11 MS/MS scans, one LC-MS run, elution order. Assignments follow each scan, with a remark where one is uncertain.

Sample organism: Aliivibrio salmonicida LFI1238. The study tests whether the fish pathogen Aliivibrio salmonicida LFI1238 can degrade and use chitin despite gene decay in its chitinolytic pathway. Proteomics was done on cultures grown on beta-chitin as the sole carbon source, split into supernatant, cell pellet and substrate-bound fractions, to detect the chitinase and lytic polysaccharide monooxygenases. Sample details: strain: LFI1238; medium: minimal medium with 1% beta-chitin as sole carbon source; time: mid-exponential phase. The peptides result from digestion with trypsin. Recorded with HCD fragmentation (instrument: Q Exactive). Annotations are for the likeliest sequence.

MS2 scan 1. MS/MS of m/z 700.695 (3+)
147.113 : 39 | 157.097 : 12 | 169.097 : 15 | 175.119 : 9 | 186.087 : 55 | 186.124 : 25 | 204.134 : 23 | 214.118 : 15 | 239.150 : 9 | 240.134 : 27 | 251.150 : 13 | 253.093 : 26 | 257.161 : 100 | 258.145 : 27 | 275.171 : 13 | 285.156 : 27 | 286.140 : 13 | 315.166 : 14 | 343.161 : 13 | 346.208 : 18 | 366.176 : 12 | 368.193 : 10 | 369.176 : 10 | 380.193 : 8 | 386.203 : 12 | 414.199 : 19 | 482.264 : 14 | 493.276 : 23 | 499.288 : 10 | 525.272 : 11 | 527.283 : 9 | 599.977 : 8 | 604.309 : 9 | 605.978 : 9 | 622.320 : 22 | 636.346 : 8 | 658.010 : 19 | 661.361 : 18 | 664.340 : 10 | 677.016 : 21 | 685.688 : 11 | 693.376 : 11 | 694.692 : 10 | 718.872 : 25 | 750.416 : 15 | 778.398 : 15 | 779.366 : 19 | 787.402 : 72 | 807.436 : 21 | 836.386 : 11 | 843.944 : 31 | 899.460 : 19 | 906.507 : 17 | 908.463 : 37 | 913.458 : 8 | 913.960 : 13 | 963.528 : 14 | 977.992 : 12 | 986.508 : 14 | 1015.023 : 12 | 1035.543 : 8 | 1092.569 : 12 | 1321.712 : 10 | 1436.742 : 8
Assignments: {"y1 +K": 147.113, "y2 +Q": 275.171, "y3 +A": 346.208, "y4 +F": 493.276, "y5 +E": 622.320, "y6 +K[Carbamidomethyl]": 807.436, "y7 +V": 906.507, "y8 +G": 963.528, "y8^2": 482.264, "y9 +E": 1092.569, "y11 +TK": 1321.712, "y11^2": 661.361, "y12 +D": 1436.742, "y12^2": 718.872, "y13^2 +H": 787.402, "y14^2 +L": 843.944, "y15^2 +E": 908.463, "y17^2 +GV": 986.508, "y17^3": 658.010, "y18^2 +G": 1015.023, "y18^3": 677.016, "b3 +AGG": 186.087, "b4 +V": 285.156, "b5 +E": 414.199, "b6 +L": 527.283, "b7 +H": 664.340, "b8 +D": 779.366, "b17^2": 913.458, "y2-H2O": 257.161, "y2-NH3": 258.145, "y5-H2O": 604.309, "y13-H2O^2": 778.398, "y15-H2O^2": 899.460, "y17-NH3^2": 977.992, "a5": 386.203, "a6": 499.288, "a7": 636.346, "precursor-H2O^3": 694.692, "GV internal": 157.097, "GGV internal": 214.118, "LH internal": 251.150, "HD internal": 253.093, "GVE internal": 286.140, "K[Carbamidomethyl]E internal": 315.166, "GGVE internal": 343.161, "LHD internal": 366.176, "ELH internal": 380.193, "b17^2 13C": 913.960}
Rank 1: AGGVELHDTKEGVK[Carbamidomethyl]EFAQK
Certainty: moderate, 70%
Alternative assignments: something else - very weak, 30%

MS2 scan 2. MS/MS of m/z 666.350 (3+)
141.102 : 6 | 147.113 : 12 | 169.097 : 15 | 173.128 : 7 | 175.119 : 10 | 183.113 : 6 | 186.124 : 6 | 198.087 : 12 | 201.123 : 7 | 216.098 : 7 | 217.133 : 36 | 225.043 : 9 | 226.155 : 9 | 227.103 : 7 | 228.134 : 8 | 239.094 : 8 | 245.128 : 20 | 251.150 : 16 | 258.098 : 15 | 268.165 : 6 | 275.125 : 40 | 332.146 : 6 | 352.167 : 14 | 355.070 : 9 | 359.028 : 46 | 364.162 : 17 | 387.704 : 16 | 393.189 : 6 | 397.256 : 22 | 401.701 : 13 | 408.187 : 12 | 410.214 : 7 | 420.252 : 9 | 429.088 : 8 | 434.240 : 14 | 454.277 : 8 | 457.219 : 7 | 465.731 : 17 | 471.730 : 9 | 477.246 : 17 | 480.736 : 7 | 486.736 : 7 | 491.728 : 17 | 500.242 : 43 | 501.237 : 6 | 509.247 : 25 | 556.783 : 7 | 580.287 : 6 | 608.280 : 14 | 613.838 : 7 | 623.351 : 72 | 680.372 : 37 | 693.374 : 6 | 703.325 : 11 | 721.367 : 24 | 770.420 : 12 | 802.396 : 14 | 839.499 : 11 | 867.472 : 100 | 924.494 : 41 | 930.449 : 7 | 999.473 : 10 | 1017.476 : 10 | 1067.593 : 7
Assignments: {"y1 +K": 147.113, "y3 +HL": 397.256, "y5 +PE": 623.351, "y6 +F": 770.420, "y7 +P": 867.472, "y7^2": 434.240, "y9 +SI": 1067.593, "b2 +HH": 275.125, "b3 +G": 332.146, "b6 +K[Carbamidomethyl]GE": 703.325, "b6^2": 352.167, "b7 +V": 802.396, "b7^2": 401.701, "b8 +Q": 930.449, "b8^2": 465.731, "b9^2 +S": 509.247, "b4-NH3": 500.242, "b7-NH3^2": 393.189, "b8-NH3^2": 457.219, "b9-H2O": 999.473, "b10-H2O^2": 556.783, "SI-CO internal": 173.128, "SI-H2O internal": 183.113, "QS-H2O internal": 198.087, "SI internal": 201.123, "QS internal": 216.098, "PF-CO internal": 217.133, "PE internal": 227.103, "VQ internal": 228.134, "PF internal": 245.128, "HL internal": 251.150, "PEH internal": 364.162, "PEHL internal": 477.246, "PFPEH internal": 608.280, "PFPEHL internal": 721.367}
Rank 1: HHGK[Carbamidomethyl]GEVQSIPFPEHLK
Certainty: moderate, 65%
Alternative assignments: HHGKGE[Carbamidomethyl]VQSIPFPEHLK - very weak, 10%; something else - very weak, 25%
Positional isomers that this scan does not fully resolve.

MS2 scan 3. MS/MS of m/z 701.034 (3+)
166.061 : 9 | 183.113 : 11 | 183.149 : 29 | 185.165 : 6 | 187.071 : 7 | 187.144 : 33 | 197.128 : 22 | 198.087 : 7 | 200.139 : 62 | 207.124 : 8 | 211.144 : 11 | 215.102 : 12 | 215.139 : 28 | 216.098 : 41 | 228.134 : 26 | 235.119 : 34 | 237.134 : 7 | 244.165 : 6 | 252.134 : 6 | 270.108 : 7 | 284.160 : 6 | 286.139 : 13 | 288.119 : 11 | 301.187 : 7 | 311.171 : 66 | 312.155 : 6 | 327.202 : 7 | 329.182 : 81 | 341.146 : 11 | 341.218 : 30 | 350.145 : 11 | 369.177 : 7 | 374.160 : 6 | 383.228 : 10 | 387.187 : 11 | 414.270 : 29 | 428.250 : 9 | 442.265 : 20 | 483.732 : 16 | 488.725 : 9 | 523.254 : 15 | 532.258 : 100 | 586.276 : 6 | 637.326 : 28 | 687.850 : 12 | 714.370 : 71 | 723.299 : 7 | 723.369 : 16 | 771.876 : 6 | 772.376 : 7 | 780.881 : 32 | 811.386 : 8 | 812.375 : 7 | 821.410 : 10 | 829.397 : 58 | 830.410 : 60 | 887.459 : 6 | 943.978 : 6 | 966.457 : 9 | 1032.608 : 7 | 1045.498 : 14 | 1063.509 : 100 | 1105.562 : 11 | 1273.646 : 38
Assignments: {"y2 +PK": 244.165, "y3 +P": 341.218, "y6 +GC[Carbamidomethyl]R": 714.370, "y7 +N[Deamidated]": 829.397, "y8 +H": 966.457, "y8^2": 483.732, "y9 +P": 1063.509, "y9^2": 532.258, "y11 +PI": 1273.646, "y11^2": 637.326, "y12^2 +T": 687.850, "y13^2 +A": 723.369, "y14^2 +D": 780.881, "y15^2 +V": 830.410, "y17^2 +NI": 943.978, "b2 +IT": 215.139, "b3 +N": 329.182, "b4 +I": 442.265, "y7-NH3": 812.375, "y14-H2O^2": 771.876, "y14-NH3^2": 772.376, "y15-H2O^2": 821.410, "b2-H2O": 197.128, "b3-H2O": 311.171, "b3-NH3": 312.155, "a2": 187.144, "a3": 301.187, "a4": 414.270, "PI-CO internal": 183.149, "DA internal": 187.071, "TN-H2O internal": 198.087, "NI-CO internal": 200.139, "PH-CO internal": 207.124, "PI internal": 211.144, "VD internal": 215.102, "TN internal": 216.098, "NI internal": 228.134, "PH internal": 235.119, "DAT-H2O internal": 270.108, "VDA internal": 286.139, "DAT internal": 288.119, "NIV internal": 327.202, "PHN[Deamidated] internal": 350.145, "GC[Carbamidomethyl]R internal": 374.160, "ATPI internal": 383.228, "VDAT internal": 387.187, "TNIV internal": 428.250, "PHN[Deamidated]GC[Carbamidomethyl]R internal": 723.299}
Rank 1: ITNIVDATPIPHN[Deamidated]GC[Carbamidomethyl]RPPK
Certainty: very strong, 99%

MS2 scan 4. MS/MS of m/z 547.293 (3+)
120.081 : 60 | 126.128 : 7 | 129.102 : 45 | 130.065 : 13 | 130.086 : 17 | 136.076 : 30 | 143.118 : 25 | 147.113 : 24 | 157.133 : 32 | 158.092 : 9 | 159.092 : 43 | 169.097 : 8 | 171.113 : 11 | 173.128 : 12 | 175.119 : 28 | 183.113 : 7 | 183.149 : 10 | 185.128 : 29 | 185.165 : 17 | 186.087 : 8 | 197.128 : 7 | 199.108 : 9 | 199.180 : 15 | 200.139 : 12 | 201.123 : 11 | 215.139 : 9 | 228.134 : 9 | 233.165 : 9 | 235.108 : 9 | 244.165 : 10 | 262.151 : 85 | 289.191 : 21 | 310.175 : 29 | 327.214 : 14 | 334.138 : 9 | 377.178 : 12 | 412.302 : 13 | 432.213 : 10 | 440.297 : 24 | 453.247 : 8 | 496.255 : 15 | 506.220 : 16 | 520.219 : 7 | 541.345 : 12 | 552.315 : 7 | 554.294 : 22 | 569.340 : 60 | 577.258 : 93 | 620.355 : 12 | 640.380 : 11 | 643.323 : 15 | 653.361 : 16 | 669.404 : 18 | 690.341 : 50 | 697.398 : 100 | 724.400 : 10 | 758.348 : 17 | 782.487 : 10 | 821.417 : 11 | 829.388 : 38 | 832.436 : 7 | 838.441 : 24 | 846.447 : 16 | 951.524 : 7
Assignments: {"y1 +K": 147.113, "y2 +Y": 310.175, "y3 +W": 496.255, "y4 +F": 643.323, "y5 +D": 758.348, "y6 +A": 829.388, "b3 +RVA": 327.214, "b4 +I": 440.297, "b5 +E": 569.340, "b6 +A": 640.380, "b7 +G": 697.398, "y1-H2O": 129.102, "y1-NH3": 130.086, "b2-NH3^2": 120.081, "b5-NH3": 552.315, "a4": 412.302, "a5": 541.345, "a7": 669.404, "ADF internal": 334.138, "ADFW internal": 520.219, "immonium Y": 136.076, "immonium W": 159.092}
Rank 1: RVAIEAGIADFWYK as its M+1 isotope
Certainty: very strong, 99%

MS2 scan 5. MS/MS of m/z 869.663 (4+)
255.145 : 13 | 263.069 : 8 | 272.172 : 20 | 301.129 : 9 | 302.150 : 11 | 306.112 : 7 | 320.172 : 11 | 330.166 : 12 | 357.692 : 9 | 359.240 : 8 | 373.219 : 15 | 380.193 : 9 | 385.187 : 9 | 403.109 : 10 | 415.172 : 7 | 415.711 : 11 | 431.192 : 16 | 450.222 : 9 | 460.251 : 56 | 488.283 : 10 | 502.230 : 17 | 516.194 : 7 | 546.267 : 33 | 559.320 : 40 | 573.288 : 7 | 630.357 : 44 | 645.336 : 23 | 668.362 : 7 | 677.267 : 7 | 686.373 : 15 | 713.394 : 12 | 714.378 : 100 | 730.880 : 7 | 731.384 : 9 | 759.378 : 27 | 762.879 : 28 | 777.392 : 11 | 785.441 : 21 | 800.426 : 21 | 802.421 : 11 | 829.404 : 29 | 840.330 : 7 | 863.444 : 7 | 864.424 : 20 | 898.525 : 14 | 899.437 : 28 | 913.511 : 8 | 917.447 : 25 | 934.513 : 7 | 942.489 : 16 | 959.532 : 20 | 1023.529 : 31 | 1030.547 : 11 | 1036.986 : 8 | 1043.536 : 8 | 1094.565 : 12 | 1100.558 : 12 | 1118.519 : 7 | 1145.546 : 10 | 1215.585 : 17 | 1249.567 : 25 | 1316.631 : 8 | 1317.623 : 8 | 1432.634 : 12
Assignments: {"y2 +PR": 272.172, "y3 +T": 373.219, "y4 +S": 460.251, "y5 +V": 559.320, "y6 +A": 630.357, "y7 +M[Oxidation]": 777.392, "y8 +S": 864.424, "b2 +RY": 320.172, "b4 +PE": 546.267, "b5 +V": 645.336, "b6 +N": 759.378, "b6^2": 380.193, "b7^2 +A": 415.711, "b8 +S": 917.447, "b10^2 +ID": 573.288, "b13 +GDD": 1432.634, "b18^2": 1036.986, "b19^2 +Y": 1118.519, "b21^2 +FD": 1249.567, "y2-NH3": 255.145, "y7-CH4SO": 713.394, "y8-CH4SO": 800.426, "y9-CH4SO": 913.511, "b8-H2O": 899.437, "b8-H2O^2": 450.222, "a6": 731.384, "YH internal": 301.129, "SM[Oxidation]A internal": 306.112, "DGDD internal": 403.109, "YHN internal": 415.172}
Rank 1: RYPEVNASIDGDDIIYHNYFDISM[Oxidation]AVSTPR as its M+1 isotope
Certainty: very strong, 99%

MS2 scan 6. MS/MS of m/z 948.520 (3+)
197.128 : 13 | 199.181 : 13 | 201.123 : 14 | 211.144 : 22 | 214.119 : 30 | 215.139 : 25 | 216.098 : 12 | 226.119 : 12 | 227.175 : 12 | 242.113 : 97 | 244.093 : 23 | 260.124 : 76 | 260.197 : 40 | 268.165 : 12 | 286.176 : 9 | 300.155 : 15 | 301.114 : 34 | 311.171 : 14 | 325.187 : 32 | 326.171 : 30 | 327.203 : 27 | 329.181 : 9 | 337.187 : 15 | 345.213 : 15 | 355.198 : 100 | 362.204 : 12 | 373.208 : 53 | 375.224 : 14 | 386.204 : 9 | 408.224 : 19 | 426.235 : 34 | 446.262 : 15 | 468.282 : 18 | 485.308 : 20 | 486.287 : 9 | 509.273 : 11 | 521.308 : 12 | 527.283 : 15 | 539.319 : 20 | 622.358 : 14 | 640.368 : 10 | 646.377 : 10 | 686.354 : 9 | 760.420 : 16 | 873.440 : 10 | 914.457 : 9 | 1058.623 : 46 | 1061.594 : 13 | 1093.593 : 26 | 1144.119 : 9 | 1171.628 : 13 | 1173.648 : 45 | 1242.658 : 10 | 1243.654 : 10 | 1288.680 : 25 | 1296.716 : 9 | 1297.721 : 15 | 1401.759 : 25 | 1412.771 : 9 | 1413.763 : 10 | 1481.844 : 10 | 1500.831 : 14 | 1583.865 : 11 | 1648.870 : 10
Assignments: {"y2 +LK": 260.197, "y3 +D": 375.224, "y4 +A": 446.262, "y6 +SL": 646.377, "y7 +N": 760.420, "y10 +GKI": 1058.623, "y11 +N[Deamidated]": 1173.648, "y12 +D": 1288.680, "y13 +L": 1401.759, "y14 +V": 1500.831, "y20^2": 1093.593, "y21^2 +T": 1144.119, "b3 +SAT": 260.124, "b4 +L": 373.208, "y15-CH4SO": 1583.865, "y20-CH4SO^2": 1061.594, "b3-H2O": 242.113, "b4-H2O": 355.198, "b5-H2O": 468.282, "b6-H2O": 539.319, "b7-H2O": 640.368, "a4": 345.213, "TL-H2O internal": 197.128, "LI-CO internal": 199.181, "SL internal": 201.123, "PL internal": 211.144, "TL internal": 215.139, "NT internal": 216.098, "LI internal": 227.175, "ATL-H2O internal": 268.165, "ATL internal": 286.176, "LAD internal": 300.155, "LNT-H2O internal": 311.171, "PLN internal": 325.187, "LNT internal": 329.181, "NSLA internal": 386.204, "TPLN internal": 426.235, "PLNTLM[Oxidation] internal": 686.354}
Rank 1: SATLIATPLNTLM[Oxidation]VLDN[Deamidated]GKINSLADLK
Certainty: very strong, 98%

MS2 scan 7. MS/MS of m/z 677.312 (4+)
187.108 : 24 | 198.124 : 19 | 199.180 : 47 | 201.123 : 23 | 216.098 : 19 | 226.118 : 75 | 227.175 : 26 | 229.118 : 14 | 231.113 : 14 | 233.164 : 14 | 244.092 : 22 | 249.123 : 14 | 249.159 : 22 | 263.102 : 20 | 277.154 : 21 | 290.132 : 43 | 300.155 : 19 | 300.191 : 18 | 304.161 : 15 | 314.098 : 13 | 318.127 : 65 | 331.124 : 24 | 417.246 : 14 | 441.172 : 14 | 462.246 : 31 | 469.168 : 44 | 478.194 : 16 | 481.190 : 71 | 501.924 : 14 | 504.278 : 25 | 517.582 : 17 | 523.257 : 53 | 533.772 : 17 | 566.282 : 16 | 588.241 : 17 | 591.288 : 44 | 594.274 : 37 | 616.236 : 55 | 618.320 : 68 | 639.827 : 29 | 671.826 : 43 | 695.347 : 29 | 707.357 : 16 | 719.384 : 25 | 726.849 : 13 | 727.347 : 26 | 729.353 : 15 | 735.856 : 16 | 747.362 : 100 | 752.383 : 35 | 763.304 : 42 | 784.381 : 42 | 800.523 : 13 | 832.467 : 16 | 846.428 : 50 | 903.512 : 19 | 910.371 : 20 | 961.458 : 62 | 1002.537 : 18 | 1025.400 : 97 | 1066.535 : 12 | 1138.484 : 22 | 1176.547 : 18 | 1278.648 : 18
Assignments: {"y3 +WTR": 462.246, "y4 +E": 591.288, "y5 +K": 719.384, "y6 +L": 832.467, "y8 +SM[Oxidation]": 1066.535, "y8^2": 533.772, "y10^2 +FE": 671.826, "y11^2 +Q": 735.856, "y12^2 +P": 784.381, "y12^3": 523.257, "b4": 469.168, "b5 +F": 616.236, "b6 +F": 763.304, "b7 +F": 910.371, "b8 +D": 1025.400, "b9 +L": 1138.484, "y8-CH4SO": 1002.537, "y10-CH4SO": 1278.648, "y10-CH4SO^2": 639.827, "y11-H2O^2": 726.849, "y11-NH3^2": 727.347, "y12-CH4SO^2": 752.383, "b3-H2O": 314.098, "a4": 441.172, "a5": 588.241}
Rank 1: DSEHFFFDLPQFESM[Oxidation]LKEWTR as its M+1 isotope
Certainty: very strong, 99%

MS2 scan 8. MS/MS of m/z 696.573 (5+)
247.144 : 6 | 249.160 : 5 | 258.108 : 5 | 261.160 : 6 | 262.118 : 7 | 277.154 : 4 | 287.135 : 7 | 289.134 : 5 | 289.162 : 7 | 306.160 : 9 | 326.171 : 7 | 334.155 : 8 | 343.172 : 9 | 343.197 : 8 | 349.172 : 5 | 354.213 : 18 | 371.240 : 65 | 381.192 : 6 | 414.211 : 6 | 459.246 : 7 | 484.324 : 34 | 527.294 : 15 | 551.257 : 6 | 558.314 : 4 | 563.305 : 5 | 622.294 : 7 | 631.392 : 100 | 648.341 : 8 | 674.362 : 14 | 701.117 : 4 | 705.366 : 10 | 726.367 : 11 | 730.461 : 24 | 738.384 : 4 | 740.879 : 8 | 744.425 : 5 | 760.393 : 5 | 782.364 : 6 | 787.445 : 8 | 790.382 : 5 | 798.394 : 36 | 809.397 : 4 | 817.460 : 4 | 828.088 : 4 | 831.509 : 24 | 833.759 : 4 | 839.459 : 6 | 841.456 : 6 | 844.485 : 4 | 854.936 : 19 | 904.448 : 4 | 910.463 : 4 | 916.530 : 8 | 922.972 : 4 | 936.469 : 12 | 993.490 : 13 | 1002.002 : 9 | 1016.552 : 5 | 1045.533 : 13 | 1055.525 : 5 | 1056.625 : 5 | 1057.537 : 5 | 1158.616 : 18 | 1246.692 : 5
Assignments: {"y3 +PVR": 371.240, "y4 +L": 484.324, "y5 +F": 631.392, "y6 +V": 730.461, "y7 +T": 831.509, "b3 +RAD": 343.172, "b4 +A": 414.211, "b5 +I": 527.294, "b6 +F": 674.362, "b7 +I": 787.445, "b9 +EE": 1045.533, "b10 +L": 1158.616, "b11^2 +H": 648.341, "b12^2 +N": 705.366, "b13^2 +A": 740.879, "b14^2 +D": 798.394, "b15^2 +L": 854.936, "b16^2 +Y": 936.469, "b17^2 +N": 993.490, "b18^2 +K": 1057.537, "b19^3 +V": 738.384, "b22^3 +SQA": 833.759, "y3-NH3": 354.213, "y11-H2O": 1246.692, "VF internal": 247.144, "LY-CO internal": 249.160, "ADA internal": 258.108, "IF internal": 261.160, "LY internal": 277.154, "SQA internal": 287.135}
Rank 1: RADAIFIEELHNADLYNKVSQAFTVFLPVR as its M+2 isotope
Certainty: very strong, 99%

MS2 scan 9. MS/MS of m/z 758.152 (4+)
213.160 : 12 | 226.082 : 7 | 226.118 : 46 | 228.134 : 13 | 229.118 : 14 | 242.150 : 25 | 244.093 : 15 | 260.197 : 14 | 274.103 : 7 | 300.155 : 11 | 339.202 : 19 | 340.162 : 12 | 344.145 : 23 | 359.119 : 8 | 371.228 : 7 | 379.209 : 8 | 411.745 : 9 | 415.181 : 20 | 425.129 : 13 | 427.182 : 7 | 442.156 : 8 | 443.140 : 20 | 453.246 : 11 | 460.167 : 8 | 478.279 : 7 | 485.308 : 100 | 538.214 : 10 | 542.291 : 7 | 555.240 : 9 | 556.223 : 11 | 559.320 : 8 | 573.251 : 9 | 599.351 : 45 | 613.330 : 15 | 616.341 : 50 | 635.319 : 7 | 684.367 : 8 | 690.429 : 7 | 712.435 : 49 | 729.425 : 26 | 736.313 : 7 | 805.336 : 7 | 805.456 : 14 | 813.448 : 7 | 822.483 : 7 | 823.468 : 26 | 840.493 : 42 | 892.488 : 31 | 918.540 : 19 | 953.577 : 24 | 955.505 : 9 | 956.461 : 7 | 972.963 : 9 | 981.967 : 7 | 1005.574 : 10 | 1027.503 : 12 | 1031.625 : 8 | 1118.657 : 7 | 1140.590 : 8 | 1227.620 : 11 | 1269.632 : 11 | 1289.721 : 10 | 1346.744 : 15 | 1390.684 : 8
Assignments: {"y2 +IK": 260.197, "y4 +PQ": 485.308, "y5 +N": 599.351, "y6 +L": 712.435, "y7 +Q": 840.493, "y8 +L": 953.577, "b2 +QD": 244.093, "b3 +D": 359.119, "b4 +T": 460.167, "b5 +L": 573.251, "b6 +Y": 736.313, "b18^2": 981.967, "y3-NH3": 371.228, "y7-NH3": 823.468, "b2-H2O": 226.082, "b4-H2O": 442.156, "b4-NH3": 443.140, "b5-H2O": 555.240, "b5-NH3": 556.223, "b7-H2O": 805.336, "b18-H2O^2": 972.963, "PQ internal": 226.118, "LN internal": 228.134, "LD internal": 229.118, "LQ internal": 242.150, "ALD internal": 300.155, "PQI internal": 339.202, "NPQ internal": 340.162, "LDD internal": 344.145, "ALDD internal": 415.181, "QLNP internal": 453.246}
Rank 1: QDDTLYSIAKDQGIALDDLLQLNPQIK as its M+1 isotope
Certainty: strong, 90%

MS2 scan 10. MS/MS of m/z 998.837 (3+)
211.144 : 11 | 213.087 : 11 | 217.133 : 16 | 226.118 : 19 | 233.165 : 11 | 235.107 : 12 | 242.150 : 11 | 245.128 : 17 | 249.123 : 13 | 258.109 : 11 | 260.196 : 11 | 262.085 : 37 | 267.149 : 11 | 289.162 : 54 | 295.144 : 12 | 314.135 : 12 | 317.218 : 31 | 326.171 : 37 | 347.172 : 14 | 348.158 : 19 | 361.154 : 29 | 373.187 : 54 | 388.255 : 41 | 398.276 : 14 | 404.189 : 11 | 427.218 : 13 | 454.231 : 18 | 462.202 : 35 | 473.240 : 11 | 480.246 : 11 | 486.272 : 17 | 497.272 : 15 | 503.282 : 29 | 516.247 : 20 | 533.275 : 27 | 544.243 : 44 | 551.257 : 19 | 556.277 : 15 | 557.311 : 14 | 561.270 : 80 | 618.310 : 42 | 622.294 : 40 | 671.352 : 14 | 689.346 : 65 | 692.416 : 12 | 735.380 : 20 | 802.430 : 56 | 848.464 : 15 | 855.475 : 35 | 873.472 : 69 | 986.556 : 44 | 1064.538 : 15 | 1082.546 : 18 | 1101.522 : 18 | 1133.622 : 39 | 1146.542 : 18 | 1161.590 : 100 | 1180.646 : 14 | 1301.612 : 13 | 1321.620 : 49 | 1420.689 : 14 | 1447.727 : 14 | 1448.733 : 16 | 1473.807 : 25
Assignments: {"y2 +LK": 260.196, "y3 +G": 317.218, "y4 +A": 388.255, "y5 +D": 503.282, "y6 +D": 618.310, "y7 +A": 689.346, "y8 +L": 802.430, "y9 +A": 873.472, "y10 +L": 986.556, "y11 +F": 1133.622, "b3 +SLM[Oxidation]": 348.158, "b4 +N": 462.202, "b5 +V": 561.270, "b5-CH4SO": 497.272, "b5-NH3": 544.243, "b12-NH3": 1301.612, "a5": 533.275, "AGL internal": 242.150, "AQF internal": 347.172, "M[Oxidation]NV internal": 361.154, "PFQ internal": 373.187, "PFQL internal": 486.272, "PFQLA internal": 557.311, "PFQLAN internal": 671.352}
Rank 1: SLM[Oxidation]NVPFQLANSDLDAQFLALADDAGLK as its M+1 isotope
Certainty: strong, 95%

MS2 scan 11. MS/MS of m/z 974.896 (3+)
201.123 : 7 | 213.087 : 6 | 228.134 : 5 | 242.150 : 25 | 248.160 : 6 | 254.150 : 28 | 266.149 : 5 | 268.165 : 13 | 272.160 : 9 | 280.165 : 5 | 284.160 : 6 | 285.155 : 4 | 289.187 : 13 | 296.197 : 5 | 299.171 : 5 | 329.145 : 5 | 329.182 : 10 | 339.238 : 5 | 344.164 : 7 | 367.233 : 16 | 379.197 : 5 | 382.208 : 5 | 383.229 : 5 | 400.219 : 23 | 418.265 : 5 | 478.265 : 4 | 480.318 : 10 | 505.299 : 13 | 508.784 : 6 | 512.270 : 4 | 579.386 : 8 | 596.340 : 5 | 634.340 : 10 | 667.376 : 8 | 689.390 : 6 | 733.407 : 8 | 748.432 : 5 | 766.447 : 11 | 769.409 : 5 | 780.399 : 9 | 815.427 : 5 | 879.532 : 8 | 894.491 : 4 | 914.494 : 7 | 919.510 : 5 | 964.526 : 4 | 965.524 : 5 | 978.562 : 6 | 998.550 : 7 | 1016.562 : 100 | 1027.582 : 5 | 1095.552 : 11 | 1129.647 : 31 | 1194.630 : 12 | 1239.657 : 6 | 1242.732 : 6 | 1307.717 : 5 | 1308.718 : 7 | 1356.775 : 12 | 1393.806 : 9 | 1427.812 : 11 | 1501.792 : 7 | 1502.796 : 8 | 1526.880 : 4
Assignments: {"y2 +TK": 248.160, "y4 +GL": 418.265, "y5 +S": 505.299, "y6 +E": 634.340, "y7 +V": 733.407, "y9 +SV": 919.510, "y10 +P": 1016.562, "y10^2": 508.784, "y11 +L": 1129.647, "y12 +L": 1242.732, "y13 +N": 1356.775, "y14 +A": 1427.812, "y15 +V": 1526.880, "b3 +ASL": 272.160, "b4 +Q": 400.219, "b6 +PV": 596.340, "b7 +A": 667.376, "b8 +V": 766.447, "b9 +I": 879.532, "y4-NH3^2": 201.123, "y10-H2O": 998.550, "b3-H2O": 254.150, "b4-H2O": 382.208, "b8-H2O": 748.432, "b14-NH3": 1307.717, "NL internal": 228.134, "LQ internal": 242.150, "PSV-H2O internal": 266.149, "PVA internal": 268.165, "PSV internal": 284.160, "VAN internal": 285.155, "ANL internal": 299.171, "SLQ internal": 329.182, "PVAV internal": 367.233, "PSVV internal": 383.229, "PVAVI internal": 480.318, "PSVVE internal": 512.270, "PVAVIV internal": 579.386, "b14-NH3 13C": 1308.718}
Rank 1: ASLQPVAVIVTSGTAVANLLPSVVESGLTK as its M+1 isotope
Certainty: very strong, 99%